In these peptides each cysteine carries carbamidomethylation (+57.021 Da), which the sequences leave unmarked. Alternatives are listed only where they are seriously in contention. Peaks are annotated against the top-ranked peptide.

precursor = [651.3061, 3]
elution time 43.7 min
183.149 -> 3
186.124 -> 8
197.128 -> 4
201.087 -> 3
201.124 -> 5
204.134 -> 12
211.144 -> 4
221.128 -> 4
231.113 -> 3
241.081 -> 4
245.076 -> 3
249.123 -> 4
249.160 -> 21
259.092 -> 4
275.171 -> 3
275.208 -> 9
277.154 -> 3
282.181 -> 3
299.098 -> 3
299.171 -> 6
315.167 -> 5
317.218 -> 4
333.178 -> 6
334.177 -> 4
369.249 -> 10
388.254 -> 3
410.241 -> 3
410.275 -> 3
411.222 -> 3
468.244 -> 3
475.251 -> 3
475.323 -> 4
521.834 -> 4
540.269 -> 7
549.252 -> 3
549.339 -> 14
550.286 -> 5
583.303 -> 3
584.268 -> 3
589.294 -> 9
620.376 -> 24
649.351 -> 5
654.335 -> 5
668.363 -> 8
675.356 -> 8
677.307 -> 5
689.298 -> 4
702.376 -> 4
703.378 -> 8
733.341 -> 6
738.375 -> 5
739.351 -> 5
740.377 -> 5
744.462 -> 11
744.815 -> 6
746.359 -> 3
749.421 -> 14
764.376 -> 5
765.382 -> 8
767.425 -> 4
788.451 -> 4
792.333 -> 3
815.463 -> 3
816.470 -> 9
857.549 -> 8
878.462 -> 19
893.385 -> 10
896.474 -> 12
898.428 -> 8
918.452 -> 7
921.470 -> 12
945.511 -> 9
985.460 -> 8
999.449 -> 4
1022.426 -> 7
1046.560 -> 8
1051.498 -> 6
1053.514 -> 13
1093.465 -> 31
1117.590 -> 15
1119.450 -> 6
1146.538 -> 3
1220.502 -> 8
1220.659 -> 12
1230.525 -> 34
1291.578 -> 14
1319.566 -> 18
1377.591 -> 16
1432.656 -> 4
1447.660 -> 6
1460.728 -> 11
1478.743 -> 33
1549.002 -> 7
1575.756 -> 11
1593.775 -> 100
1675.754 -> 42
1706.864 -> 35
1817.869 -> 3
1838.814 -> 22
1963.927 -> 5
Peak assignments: y2 = 204.134 | y3 = 333.178 | y5 = 549.252 | y6 = 677.307 | y7 = 792.333 | y8 = 893.385 | y9 = 1022.426 | y10 = 1093.465 | y11 = 1230.525 | y12 = 1377.591 | y12^2 = 689.298 | y15 = 1675.754 | y16 = 1838.814 | b2 = 277.154 | b3 = 334.177 | y2-18 = 186.124 | y3-18 = 315.167 | y13-17^2 = 744.815 | a2 = 249.160 | GIQ internal = 299.171
Match: IYGIQFHAETDQSEEGK
Confidence in the match: 99%
Modifications: none | Elemental formula: C85H126N22O31 | Matched intensity: 26% | Bonds covered: 13 of 16 | Source protein: GMP synthase [glutamine-hydrolyzing] (guaA, A0AAE6M8Q4) | Neutral mass: 1950.896 Da | Order taken from the database: I4-Q5, S13-E14, G16-K17
Probable co-eluting peptide: EVKPLAEEIDEEERFPSETVKK (4+, m/z 651.34): y2 = 275.208 | y4 = 475.323 | b7 = 767.425 | y7 = 788.451 | b8 = 896.474 | y10 = 1220.659 | y12 = 1478.743 | y13 = 1593.775 | y14 = 1706.864

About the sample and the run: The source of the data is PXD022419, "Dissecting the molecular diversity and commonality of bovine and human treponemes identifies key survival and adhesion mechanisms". Conditions of this sample: organism: Treponema phagedenis; material: cell pellet. For digestion, trypsin was used. The instrument was Q Exactive.